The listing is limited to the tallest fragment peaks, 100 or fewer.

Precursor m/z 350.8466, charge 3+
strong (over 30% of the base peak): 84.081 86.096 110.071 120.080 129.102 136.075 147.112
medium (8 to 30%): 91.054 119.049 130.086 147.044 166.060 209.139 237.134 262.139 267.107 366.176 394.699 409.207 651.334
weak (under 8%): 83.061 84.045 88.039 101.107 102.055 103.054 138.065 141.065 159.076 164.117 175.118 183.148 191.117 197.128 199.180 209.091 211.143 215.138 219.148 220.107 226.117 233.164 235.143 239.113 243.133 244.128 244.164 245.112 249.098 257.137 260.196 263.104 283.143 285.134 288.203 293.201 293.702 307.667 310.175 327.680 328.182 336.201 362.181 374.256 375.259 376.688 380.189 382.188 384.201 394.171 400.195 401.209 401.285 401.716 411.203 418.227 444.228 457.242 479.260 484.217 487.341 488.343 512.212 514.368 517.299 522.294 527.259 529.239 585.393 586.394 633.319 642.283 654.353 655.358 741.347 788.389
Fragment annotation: 120.08: Imm-F | 136.08: Imm-Y | 86.10: Imm-L/I | 110.07: Imm-H | 84.08: Imm-K-NH3 | 147.11: y1 | 129.10: y1-H2O | 394.70: y6++ | 130.09: y1-NH3 | 237.13: int(VH) | 262.14: y2 | 409.21: y3 | 267.11: int(HE) | 366.18: int(VHE) | 651.33: y5 | 209.14: int(VH-CO) | 84.05: Imm-E-H2O | 102.06: Imm-E | 400.20: b3 | 215.14: int(EL-CO) | 522.29: y4 | 633.32: y5-H2O | 380.19: int(HEL) | 362.18: int(HEL-H2O) | 444.23: y7++ | 239.11: int(HE-CO) | 245.11: y2-NH3 | 88.04: Imm-D | 479.26: int(VHEL) | 235.14: a2 | 243.13: int(EL) | 529.24: b4 | 788.39: y6 | 249.10: int(HE-H2O) | 527.26: int(HELF) | 382.19: b3-H2O | 244.13: y2-H2O | 101.11: Imm-K | 263.10: int(FD)
First choice: YVHELFDK (confidence 0.99)
Theoretical neutral mass: 1049.5182 Da
Share of listed intensity explained: 72%
Backbone bonds with an ion: 7 of 7

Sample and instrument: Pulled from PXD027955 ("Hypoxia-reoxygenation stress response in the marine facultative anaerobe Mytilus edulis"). Biological source: Mytilus edulis. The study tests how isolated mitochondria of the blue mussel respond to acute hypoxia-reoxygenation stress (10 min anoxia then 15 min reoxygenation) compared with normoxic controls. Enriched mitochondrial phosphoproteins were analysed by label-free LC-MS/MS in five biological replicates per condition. The sample: material: digestive gland mitochondria; extract: phosphoprotein enrichment; treatment: hypoxia-reoxygenation (10 min anoxia, 15 min reoxygenation). The protease here was trypsin. What were the spectra measured on? Q Exactive.